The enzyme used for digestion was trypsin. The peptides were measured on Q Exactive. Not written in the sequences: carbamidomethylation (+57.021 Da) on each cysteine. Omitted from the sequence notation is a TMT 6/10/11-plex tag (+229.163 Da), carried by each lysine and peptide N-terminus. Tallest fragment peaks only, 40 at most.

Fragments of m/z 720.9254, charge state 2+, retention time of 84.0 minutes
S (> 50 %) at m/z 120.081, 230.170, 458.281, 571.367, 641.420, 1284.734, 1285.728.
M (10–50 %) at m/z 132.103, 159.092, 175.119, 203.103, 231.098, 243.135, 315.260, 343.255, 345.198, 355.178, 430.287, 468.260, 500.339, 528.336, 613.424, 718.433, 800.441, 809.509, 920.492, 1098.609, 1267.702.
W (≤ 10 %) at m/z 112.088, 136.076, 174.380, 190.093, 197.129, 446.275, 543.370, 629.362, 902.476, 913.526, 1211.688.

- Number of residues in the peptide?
  Peptide length = 11 residues.

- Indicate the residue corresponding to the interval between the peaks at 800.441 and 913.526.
  Difference 113.085, in line with leucine or isoleucine (L/I) (residue mass 113.084).

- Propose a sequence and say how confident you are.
  LGQLPAWLGTR
Probability correct: 99%

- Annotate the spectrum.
  175.119 [y1]; 446.275 [y4]; 800.441 [y7]; 913.526 [y8]; 1098.609 [y10]; 343.255 [b1]; 528.336 [b3]; 641.420 [b4]; 809.509 [b6]; 315.260 [a1]; 500.339 [a3]; 613.424 [a4]; 355.178 [int. PAW]; 468.260 [int. LPAW]; 112.088 [immonium R-17]; 159.092 [immonium W]; 230.170 [intact tag]

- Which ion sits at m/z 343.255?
  m/z 343.255 is assigned as b1, that is, the first residue (L), charge 1+.

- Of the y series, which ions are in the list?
  y1, y4, y7, y8 and y10.

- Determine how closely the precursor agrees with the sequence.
  Compared with the calculated m/z (720.9299), the error amounts to -6.2 ppm.

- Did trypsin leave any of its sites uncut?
  It has none.